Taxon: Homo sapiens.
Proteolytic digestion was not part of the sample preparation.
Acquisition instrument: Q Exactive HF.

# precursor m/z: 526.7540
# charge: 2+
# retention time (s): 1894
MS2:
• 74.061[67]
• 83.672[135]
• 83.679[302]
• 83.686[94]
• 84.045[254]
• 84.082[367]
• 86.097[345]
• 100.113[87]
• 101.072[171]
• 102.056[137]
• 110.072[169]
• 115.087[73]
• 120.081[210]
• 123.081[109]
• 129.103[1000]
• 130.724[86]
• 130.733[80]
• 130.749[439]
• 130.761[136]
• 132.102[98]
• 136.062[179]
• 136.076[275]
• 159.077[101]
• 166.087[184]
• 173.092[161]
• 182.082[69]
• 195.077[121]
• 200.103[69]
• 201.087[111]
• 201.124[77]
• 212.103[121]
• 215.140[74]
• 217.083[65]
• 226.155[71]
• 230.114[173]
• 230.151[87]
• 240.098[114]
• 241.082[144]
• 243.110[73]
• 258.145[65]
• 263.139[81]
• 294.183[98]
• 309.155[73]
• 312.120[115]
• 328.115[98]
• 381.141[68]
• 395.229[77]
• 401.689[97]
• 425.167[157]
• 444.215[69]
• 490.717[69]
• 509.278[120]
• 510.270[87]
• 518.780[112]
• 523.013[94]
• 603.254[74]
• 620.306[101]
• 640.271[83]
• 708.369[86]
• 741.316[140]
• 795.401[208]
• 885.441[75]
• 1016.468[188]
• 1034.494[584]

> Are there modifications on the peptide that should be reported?
Nope.

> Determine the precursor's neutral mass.
It is 1051.493 Da, since (m/z − 1.00728) × 2 gives that value.

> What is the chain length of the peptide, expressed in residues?
9 amino acid residues.

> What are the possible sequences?
QESAQNTKF
Confidence in the match: 99%

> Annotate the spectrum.
166.09 [y1] | 294.18 [y2] | 395.23 [y3] | 509.28 [y4] | 708.37 [y6] | 795.40 [y7] | 444.22 [b8++] | 620.31 [y5-NH3] | 240.10 [b2-H2O] | 241.08 [b2-NH3] | 328.12 [b3-NH3] | 640.27 [b6-H2O] | 741.32 [b7-H2O] | 101.07 [a1] | 230.11 [a2] | 74.06 [immonium T] | 84.05 [immonium E-H2O] | 84.08 [immonium K-NH3] | 102.06 [immonium E] | 120.08 [immonium F]

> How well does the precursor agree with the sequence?
That is an error of 0.0 ppm, since the calculated m/z is 526.7540.

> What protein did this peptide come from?
Microfibrillar-associated protein 1 (MFAP1, P55081), residues 408 to 416.